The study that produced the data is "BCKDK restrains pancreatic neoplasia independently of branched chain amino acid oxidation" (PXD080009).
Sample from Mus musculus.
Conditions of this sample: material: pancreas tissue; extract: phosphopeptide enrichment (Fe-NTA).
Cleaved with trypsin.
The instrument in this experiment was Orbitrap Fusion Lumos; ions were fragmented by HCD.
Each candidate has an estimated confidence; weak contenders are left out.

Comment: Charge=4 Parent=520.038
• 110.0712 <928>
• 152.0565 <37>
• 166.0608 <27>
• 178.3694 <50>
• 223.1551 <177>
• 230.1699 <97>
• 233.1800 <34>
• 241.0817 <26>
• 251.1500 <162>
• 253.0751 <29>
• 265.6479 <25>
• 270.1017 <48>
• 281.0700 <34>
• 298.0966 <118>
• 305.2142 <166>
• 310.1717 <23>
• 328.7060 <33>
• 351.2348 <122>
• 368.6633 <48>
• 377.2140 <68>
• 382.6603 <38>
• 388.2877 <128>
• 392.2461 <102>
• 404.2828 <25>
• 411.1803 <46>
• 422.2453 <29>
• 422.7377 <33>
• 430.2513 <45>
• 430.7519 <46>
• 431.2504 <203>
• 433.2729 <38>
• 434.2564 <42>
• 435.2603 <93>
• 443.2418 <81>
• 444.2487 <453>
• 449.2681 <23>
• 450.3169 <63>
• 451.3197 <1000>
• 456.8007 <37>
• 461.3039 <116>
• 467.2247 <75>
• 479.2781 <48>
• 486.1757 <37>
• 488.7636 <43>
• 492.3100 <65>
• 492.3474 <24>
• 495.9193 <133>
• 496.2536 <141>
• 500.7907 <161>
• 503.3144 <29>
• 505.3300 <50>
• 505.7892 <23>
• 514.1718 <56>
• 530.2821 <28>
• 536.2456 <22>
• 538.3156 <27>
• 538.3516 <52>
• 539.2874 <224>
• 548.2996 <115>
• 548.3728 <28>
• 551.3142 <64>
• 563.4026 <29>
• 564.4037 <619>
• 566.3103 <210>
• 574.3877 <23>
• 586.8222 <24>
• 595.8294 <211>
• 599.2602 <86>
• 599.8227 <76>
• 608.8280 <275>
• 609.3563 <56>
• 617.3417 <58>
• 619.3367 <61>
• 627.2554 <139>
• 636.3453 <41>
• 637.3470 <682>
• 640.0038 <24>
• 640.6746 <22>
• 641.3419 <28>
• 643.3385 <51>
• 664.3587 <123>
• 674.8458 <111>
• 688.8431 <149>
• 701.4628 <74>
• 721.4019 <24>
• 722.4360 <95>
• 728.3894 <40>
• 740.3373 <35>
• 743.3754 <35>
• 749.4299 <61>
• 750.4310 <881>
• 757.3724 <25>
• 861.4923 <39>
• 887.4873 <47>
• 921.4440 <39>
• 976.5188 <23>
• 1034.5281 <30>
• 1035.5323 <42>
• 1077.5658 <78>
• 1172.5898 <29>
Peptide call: (tmtpro)-SSSALHITDC(cam)HLK(tmtpro) (prob. 0.99)
Chemical formula: C77[13C]14H151N21[15N]4O27S
Monoisotopic mass: 2076.1283 Da
Intensity explained: 75%
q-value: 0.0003
Observed mass: 2076.123 Da
Peak annotations: 451.32 = y1 +K(tmtpro); 564.40 = y2 +L; 701.46 = y3 +H; 351.23 = y3++; 861.49 = y4 +C(cam); 431.25 = y4++; 976.52 = y5 +D; 488.76 = y5++; 1077.57 = y6 +T; 539.29 = y6++; 595.83 = y7++ +I; 664.36 = y8++ +H; 443.24 = y8+++; 392.25 = b1 +(tmtpro)-S; 479.28 = b2 +S; 566.31 = b3 +S; 637.35 = b4 +A; 750.43 = b5 +L; 887.49 = b6 +H; 444.25 = b6++; 500.79 = b7++ +I; 551.31 = b8++ +T; 608.83 = b9++ +D; 688.84 = b10++ +C(cam); 757.37 = b11++ +H; 422.74 = y4-NH3++; 530.28 = y6-H2O++; 586.82 = y7-H2O++; 548.30 = b3-H2O; 619.34 = b4-H2O; 599.82 = b9-H2O++; 538.32 = a3; 609.36 = a4; 722.44 = a5; 223.16 = int. LH-CO; 251.15 = int. LH; 270.10 = int. C(cam)H-CO; 298.10 = int. C(cam)H; 411.18 = int. C(cam)HL; 467.22 = int. HITD; 514.17 = int. TDC(cam)H; 110.07 = immonium H; 305.21 = cleaved tag